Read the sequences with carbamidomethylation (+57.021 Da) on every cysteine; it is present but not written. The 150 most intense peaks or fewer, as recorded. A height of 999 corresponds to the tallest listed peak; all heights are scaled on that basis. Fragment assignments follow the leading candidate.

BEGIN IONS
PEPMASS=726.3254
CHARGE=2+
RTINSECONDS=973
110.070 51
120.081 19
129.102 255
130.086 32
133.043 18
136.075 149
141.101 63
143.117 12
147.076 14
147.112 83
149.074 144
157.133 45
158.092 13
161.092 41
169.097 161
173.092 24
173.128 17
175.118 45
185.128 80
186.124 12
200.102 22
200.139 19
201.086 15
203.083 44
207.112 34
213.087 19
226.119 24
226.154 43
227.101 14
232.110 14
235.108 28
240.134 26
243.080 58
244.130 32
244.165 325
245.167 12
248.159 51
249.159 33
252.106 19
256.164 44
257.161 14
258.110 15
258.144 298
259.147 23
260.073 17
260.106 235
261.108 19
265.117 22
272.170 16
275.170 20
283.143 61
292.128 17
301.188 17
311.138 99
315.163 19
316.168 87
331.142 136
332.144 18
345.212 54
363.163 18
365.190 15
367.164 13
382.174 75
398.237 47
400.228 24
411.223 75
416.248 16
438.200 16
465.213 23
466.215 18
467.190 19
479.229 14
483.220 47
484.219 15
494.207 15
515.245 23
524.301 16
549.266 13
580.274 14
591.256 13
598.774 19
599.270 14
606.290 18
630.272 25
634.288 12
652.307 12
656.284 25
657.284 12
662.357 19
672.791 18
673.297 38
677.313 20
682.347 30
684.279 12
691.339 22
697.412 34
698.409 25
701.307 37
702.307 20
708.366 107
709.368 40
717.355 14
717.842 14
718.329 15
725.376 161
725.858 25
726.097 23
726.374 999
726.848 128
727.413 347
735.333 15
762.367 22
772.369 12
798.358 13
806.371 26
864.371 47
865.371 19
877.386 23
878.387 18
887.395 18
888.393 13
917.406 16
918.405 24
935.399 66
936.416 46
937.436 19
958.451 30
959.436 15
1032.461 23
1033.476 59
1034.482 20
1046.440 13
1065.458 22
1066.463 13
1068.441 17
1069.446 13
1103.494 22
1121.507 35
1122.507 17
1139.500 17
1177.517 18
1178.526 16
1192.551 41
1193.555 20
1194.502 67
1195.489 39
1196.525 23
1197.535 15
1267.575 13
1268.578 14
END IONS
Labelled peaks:
mz,ion
161.092,y2
258.144,y3
772.369,y7
887.395,y8
958.451,y9
1121.507,y10
1192.551,y11
260.106,b2
331.142,b3
494.207,b4
936.416,b8
1065.458,b9
1194.502,b10
240.134,y3-H2O
1103.494,y10-H2O
243.080,b2-NH3
918.405,b8-H2O
672.791,b12-H2O^2
673.297,b12-NH3^2
232.110,a2
315.163,ADK internal
363.163,QAY internal
515.245,KQEE internal
136.075,immonium Y
259.147,y3 isotope
261.108,b2 isotope
332.144,b3 isotope
888.393,y8 isotope
1066.463,b9 isotope
1122.507,y10 isotope
1193.555,y11 isotope
Top hit: MQAYADKQEEPAA
How sure: very high
Mods: none
Calculated mass: 1450.6398 Da
Error: -2.5 ppm
Share of listed intensity explained: 21%
Backbone bonds with an ion: 9 of 12
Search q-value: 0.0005
Measured neutral mass: 1450.636 Da
Order not shown by the fragments: M1-Q2, K7-Q8

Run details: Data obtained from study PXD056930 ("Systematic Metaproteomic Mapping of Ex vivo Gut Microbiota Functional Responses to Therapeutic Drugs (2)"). Sample details: organism: human gut metagenome; material: feces (ex vivo cultured gut microbiota). Peptides were generated by digestion with trypsin. Spectra were acquired by HCD fragmentation; the instrument was Orbitrap Exploris 480.